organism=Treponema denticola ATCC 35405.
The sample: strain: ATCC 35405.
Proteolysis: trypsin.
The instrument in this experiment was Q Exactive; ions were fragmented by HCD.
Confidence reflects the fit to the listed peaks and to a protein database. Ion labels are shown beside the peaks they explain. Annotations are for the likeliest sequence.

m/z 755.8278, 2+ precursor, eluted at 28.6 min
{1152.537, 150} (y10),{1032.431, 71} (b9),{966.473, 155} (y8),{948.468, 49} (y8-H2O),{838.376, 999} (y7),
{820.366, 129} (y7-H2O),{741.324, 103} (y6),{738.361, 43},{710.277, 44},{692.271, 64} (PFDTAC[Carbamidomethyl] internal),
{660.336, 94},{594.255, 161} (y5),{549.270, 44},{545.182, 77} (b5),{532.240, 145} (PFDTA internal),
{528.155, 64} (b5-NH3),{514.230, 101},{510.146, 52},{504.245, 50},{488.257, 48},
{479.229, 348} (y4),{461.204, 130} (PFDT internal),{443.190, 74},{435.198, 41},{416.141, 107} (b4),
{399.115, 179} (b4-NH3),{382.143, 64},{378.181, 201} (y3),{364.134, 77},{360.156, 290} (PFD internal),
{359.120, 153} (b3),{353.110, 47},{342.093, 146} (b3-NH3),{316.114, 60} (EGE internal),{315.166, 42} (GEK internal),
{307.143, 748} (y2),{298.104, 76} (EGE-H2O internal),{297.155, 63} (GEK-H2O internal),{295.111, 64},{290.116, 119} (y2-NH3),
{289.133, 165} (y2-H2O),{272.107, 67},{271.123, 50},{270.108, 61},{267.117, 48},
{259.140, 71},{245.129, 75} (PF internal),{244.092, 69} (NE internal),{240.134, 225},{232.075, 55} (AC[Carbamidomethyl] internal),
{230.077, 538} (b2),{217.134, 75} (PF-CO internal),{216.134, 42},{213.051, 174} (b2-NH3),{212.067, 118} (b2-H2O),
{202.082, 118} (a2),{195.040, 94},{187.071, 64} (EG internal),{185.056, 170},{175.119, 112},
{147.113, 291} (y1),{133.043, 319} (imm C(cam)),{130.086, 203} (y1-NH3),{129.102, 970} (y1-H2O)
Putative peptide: DNEGEKPFDTAC[Carbamidomethyl]K
Conf.: 0.99
Lower-ranked matches: none in contention
Modifications: carbamidomethylation on C12; Chemical formula: C62H95N17O25S; Theoretical neutral mass: 1509.6406 Da; Intensity explained: 82%; Taxon: Treponema denticola; Order not shown by the fragments: D1-N2